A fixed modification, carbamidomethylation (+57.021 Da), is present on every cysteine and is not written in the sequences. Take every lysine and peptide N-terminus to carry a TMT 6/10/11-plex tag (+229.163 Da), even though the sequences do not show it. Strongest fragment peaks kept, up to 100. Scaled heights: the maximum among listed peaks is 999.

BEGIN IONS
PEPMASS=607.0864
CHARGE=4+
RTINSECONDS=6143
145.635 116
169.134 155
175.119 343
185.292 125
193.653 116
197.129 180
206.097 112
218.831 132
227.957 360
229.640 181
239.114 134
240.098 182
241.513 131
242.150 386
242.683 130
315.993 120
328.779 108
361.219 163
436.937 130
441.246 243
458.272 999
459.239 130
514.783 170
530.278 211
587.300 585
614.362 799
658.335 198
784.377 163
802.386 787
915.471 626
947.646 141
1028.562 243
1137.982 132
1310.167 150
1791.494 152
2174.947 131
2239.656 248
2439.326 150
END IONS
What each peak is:
169.134	int VP-CO
175.119	y1
197.129	int VP
229.640	y4++
242.150	int LQ
361.219	y3
441.246	y4-NH3
458.272	y4
459.239	b3
530.278	b4
587.300	b5
614.362	y6
658.335	b6
784.377	b8-H2O
802.386	b8
915.471	b9
1028.562	b10
Best candidate: DGGAGASGILQQLSDIVGVPVSR
Chance of being right: 99%
Formula: C101[13C]4H178N29[15N]O35
Calculated monoisotopic mass: 2424.3175 Da
Protein match: Protein hu-li tai shao (hts, Q02645)
Residues: 65-87
Precursor neutral mass: 2424.316 Da
Stretches of unproven order: D1-G3, S7-G8, Q11-V17, G18-V19, V21-S22

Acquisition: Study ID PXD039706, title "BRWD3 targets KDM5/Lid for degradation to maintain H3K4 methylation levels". The sample analysed here came from Drosophila melanogaster. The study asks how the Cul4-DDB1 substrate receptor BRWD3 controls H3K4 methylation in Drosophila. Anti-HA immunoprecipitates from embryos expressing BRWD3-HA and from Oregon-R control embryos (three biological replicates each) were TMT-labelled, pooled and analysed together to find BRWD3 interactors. Sample conditions: material: embryos; time: 18-24 h after egg laying; extract: anti-HA immunoprecipitation; mixed conditions: BRWD3-HA IP and Oregon-R control IP, 3 replicates each. The sample was digested using trypsin. Mass spectrometer Orbitrap Fusion, fragmentation HCD.